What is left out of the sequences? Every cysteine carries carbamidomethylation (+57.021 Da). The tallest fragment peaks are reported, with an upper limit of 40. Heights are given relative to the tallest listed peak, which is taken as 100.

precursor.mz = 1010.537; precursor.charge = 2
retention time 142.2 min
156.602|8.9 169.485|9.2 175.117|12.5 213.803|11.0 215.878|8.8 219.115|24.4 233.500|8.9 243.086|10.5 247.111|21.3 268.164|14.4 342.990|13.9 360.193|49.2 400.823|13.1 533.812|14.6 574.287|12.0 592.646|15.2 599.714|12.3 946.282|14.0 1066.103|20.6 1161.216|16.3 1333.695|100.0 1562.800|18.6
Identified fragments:
219.115,a2
247.111,b2
268.164,int LPG
360.193,b3
574.287,b5
1333.695,y13
Peptide: M[Oxidation]VLVDLPGIISTETSVMAK (prob. 0.60)

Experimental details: The sample was prepared from Mytilus edulis. Conditions of this sample: material: digestive gland mitochondria; extract: phosphoprotein enrichment; treatment: hypoxia-reoxygenation (10 min anoxia, 15 min reoxygenation). The proteins were cleaved with trypsin. Instrument: Q Exactive.